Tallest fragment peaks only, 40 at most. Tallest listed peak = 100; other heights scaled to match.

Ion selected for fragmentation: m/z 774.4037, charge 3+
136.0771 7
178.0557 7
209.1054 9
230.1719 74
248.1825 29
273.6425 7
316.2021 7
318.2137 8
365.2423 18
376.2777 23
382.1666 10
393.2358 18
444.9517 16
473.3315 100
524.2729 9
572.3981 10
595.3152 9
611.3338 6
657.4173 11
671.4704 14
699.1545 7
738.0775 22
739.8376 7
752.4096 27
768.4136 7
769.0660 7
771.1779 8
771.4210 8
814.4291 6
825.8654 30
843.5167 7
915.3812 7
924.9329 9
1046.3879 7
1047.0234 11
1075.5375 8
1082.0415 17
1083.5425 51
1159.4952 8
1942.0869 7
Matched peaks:
y1 376.28
y2 473.33
y3 572.40
y4 671.47
y6 843.52
b1 393.24
b2 524.27
b3 595.32
b5 915.38
b7 1159.50
b9²⁺ 739.84
b11²⁺ 825.87
b13²⁺ 924.93
a1 365.24
imm. Y 136.08
intact tag 230.17
Leading candidate: [TMT6plex]-YMAC[Carbamidomethyl]C[Carbamidomethyl]MLYRGDVVPK[TMT6plex] [very strong]
PTMs: a TMT 6/10/11-plex tag on the N-terminus, carbamidomethylation on C4, carbamidomethylation on C5 and a TMT 6/10/11-plex tag on K15; Mass error: +12.3 ppm; Share of listed intensity explained: 54%; Bonds covered: 10 of 14

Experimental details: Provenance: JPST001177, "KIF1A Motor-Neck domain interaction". Taxon: Sus scrofa. Protein digestion was performed with trypsin. The mass spectrometer used was LTQ Orbitrap Velos, with HCD as the fragmentation method.